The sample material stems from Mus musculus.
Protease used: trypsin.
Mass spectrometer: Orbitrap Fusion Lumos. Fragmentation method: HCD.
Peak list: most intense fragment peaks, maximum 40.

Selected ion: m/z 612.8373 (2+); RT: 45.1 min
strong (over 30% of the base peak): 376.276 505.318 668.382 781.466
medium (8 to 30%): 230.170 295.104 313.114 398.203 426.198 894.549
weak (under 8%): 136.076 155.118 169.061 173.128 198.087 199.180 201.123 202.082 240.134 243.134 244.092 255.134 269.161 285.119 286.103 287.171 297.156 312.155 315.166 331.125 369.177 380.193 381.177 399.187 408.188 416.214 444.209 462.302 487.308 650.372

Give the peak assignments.
376.28,y1+ +K(tmt)
505.32,y2+ +E
668.38,y3+ +Y
781.47,y4+ +I
894.55,y5+ +L
244.09,b3+ +EGG
331.13,b4+ +S
444.21,b5+ +L
487.31,y2-H2O+
650.37,y3-H2O+
169.06,b2-H2O+
313.11,b4-H2O+
426.20,b5-H2O+
416.21,a5+
173.13,int SL-CO
201.12,int SL
202.08,int GGS
315.17,int GGSL
136.08,immonium Y
230.17,tag ion

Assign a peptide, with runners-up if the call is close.
1. EGGSLIYEK(tmt) (0.99)

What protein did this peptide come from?
Sodium-coupled neutral amino acid transporter 4 (Slc38a4, Q8R1S9), residues 132 to 140.